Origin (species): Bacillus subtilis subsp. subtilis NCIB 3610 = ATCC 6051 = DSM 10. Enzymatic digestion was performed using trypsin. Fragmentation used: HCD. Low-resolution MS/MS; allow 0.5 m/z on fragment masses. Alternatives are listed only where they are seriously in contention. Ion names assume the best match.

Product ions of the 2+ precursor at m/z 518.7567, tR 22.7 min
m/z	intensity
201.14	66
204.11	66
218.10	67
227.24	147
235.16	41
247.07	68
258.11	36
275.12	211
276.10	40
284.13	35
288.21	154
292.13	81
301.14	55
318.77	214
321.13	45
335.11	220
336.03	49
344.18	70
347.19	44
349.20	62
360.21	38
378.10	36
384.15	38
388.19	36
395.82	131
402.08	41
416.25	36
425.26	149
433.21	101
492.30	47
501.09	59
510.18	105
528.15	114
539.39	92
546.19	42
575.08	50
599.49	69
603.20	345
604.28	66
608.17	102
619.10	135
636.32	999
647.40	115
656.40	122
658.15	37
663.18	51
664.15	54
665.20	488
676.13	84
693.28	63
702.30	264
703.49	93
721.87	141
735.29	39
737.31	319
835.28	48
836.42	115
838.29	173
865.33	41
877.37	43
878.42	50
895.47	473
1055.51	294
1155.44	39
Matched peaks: 204.11 y2, 301.14 y3-18, 335.11 b3, 433.21 y4, 528.15 y5-18, 546.19 y5, 603.20 y6, 604.28 b6, 702.30 y7, 703.49 y7+i, 865.33 y8
Ranking:
1. NGYVGINDGK, secure, 99%
Elemental formula: C44H69N13O16; Monoisotopic mass: 1035.4985 Da; Protein match: N-acetylglucosamine-6-phosphate deacetylase (nagA, O34450); Order not fixed by the main ion series: N1-G2, N7-D8, G9-K10